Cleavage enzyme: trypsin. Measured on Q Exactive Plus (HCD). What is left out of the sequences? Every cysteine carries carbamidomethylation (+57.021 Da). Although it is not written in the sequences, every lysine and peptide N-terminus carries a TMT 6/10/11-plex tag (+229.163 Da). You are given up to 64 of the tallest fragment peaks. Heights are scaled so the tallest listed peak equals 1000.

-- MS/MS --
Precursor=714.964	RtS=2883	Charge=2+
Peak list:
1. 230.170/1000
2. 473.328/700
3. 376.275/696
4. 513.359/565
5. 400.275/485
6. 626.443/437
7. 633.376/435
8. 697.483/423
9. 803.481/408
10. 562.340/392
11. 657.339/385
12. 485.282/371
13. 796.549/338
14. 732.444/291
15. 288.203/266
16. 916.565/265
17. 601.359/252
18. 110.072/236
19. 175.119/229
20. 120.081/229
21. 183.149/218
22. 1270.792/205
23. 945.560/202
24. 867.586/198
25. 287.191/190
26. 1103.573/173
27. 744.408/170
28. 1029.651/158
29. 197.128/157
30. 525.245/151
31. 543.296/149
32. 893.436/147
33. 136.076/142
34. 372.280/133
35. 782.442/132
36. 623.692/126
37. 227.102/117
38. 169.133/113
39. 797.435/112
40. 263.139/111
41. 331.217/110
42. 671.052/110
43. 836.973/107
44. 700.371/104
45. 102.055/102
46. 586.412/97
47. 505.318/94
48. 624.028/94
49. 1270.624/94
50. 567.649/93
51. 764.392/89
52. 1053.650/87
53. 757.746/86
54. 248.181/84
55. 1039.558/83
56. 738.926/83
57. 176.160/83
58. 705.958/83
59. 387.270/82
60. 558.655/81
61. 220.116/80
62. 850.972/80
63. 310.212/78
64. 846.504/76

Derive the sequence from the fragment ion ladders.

Precursor neutral mass is 1427.913 Da (m/z 714.964, charge state 2+).

Starting from water plus a proton (19.018), the y series reads from the C-terminus:
y1 376.275: +357.257 = K(+229.16)
y2 505.318: +129.043 = E
y3 562.340: +57.022 = G
y4 633.376: +71.036 = A
y5 732.444: +99.068 = V
y6 803.481: +71.037 = A
y7 916.565: +113.084 = L/I
y8 1029.651: +113.086 = L/I
MH+ - last y ion: 399.27 = possibly A + V, or G + L/I, after taking off the terminal +229.16 (order not shown)

b ladder (N-terminus first), start = proton (1.007):
b1 287.191: +286.184 = G with the terminal +229.16
b2 400.275: +113.084 = L/I
b3 513.359: +113.084 = L/I
b4 626.443: +113.084 = L/I
b5 697.483: +71.040 = A
b6 796.549: +99.066 = V
b7 867.586: +71.037 = A
b? 1053.650: +186.064 = possibly W, or A + D, or E + G (order not shown)
From the last b ion up to MH+ less water: 357.26 = K(+229.16)

The peptide assignment is GLLLAVAGEK, for which the calculated mass is 1427.912 Da. Note that the steps do not separate L from I.

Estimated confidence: secure
Peaks accounted for:
| m/z | ion |
|---|---|
| 102.055 | imm. E |
| 230.170 | tag ion |
| 287.191 | b1 |
| 372.280 | a2 |
| 376.275 | y1 |
| 400.275 | b2 |
| 505.318 | y2 |
| 513.359 | b3 |
| 562.340 | y3 |
| 626.443 | b4 |
| 633.376 | y4 |
| 697.483 | b5 |
| 705.958 | precursor-18^2+ |
| 732.444 | y5 |
| 796.549 | b6 |
| 803.481 | y6 |
| 867.586 | b7 |
| 916.565 | y7 |
| 1029.651 | y8 |
| 1053.650 | b9 |
Likely co-fragmented peptide: TPDNPEGTPIEVFDDLR, charge 3, m/z 715.36; its peaks: y1 175.119, y2 288.203, b3 543.296, b4 657.339, y6 764.392, y7 893.436, y9 1103.573